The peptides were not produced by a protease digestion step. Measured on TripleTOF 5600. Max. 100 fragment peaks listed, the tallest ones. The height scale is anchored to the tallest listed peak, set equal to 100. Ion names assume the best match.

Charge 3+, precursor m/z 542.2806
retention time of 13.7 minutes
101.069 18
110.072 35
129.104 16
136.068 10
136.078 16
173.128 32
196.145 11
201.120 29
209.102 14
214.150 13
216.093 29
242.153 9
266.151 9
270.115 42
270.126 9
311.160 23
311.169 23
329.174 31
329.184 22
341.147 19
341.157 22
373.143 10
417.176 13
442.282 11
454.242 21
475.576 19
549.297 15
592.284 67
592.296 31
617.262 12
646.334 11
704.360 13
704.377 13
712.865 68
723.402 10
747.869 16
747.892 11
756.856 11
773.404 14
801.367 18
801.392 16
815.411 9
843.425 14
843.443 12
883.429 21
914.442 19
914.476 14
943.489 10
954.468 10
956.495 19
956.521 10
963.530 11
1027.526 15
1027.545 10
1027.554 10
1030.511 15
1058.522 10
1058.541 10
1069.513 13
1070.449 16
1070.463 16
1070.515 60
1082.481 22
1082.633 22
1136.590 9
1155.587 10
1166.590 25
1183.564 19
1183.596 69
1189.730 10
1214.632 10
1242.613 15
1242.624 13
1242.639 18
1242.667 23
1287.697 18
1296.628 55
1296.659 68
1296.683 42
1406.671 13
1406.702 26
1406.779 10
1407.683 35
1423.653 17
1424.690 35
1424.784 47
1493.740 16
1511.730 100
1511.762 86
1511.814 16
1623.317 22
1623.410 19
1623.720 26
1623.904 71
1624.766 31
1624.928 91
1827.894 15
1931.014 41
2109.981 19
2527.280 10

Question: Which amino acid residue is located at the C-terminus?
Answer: The residue is asparagine (N).

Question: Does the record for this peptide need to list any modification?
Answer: No, none.

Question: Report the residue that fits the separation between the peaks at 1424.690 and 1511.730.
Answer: The separation is 87.040, consistent with serine (S) at residue mass 87.032.

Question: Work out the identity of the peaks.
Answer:
270.12  y2
341.16  y3
454.24  y4
1070.46  y9
1183.56  y10
592.28  y10^2
1296.66  y11
1424.69  y12
712.87  y12^2
475.58  y12^3
1511.73  y13
201.12  b2
329.18  b3
442.28  b4
1166.59  y10-NH3
1406.70  y12-H2O
1407.68  y12-NH3
704.36  y12-NH3^2
1493.74  y13-H2O
747.87  y13-NH3^2
311.17  b3-H2O
173.13  a2
101.07  imm Q
110.07  imm H

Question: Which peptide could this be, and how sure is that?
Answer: LSQILSDREEIAHN, 0.99